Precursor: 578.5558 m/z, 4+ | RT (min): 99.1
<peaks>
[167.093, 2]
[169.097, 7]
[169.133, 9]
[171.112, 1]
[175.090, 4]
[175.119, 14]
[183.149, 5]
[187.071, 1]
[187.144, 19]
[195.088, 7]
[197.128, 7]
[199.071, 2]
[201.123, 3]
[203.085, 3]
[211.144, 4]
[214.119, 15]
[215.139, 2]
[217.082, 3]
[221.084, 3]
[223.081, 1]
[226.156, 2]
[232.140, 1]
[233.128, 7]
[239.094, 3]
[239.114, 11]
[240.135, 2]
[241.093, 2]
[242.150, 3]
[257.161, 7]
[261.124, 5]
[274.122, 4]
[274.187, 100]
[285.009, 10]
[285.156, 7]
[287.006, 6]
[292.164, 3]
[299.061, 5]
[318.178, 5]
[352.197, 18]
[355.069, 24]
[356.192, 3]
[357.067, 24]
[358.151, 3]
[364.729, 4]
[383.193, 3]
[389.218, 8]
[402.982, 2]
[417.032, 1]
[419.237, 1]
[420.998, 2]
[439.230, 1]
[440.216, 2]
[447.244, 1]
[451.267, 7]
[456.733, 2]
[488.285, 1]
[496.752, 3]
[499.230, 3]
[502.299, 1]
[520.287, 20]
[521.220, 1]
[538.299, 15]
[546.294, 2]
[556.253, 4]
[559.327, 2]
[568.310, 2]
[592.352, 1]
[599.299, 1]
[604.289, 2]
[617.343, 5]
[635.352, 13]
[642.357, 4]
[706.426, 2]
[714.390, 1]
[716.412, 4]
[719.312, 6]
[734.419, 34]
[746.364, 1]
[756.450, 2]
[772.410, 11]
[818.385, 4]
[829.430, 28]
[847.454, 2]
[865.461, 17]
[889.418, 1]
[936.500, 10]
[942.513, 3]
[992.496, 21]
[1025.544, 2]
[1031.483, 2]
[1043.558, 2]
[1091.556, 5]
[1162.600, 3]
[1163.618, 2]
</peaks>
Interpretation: THLVSPVMAAAAAVYGHFVDVR
Estimated confidence: 99%
Modifications: none; Formula: C105H163N29O28S; Calculated mass: 2310.1943 Da; Matched intensity: 67%; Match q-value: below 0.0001; Stretches of unproven order: T1-H2, H17-F18
Peak labels: y1 (175.119), y2 (274.187), y3 (389.218), y4 (488.285), y6 (772.410), y7 (829.430), y8 (992.496), y8++ (496.752), y9 (1091.556), y10 (1162.600), b2 (239.114), b3 (352.197), b4 (451.267), b5 (538.299), b6 (635.352), b6++ (318.178), b7 (734.419), b8 (865.461), b9 (936.500), y2-NH3 (257.161), b5-H2O (520.287), b6-H2O (617.343), b7-H2O (716.412), b8-H2O (847.454), a7 (706.426), int. GH-CO (167.093), int. PV-CO (169.133), int. AV (171.112), int. MA-CO (175.090), int. GH (195.088), int. PV (197.128), int. MA (203.085), int. AAA (214.119), int. AAV (242.150), int. MAA (274.122), int. AAAA (285.156), int. YGH (358.151), int. HFVD (499.230)

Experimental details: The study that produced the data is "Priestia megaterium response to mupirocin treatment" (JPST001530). The sample material stems from Priestia megaterium NBRC 15308 = ATCC 14581. The sample: strain: NBRC 15308 (ATCC 14581). Peptides were generated by digestion with trypsin. The instrument was Q Exactive.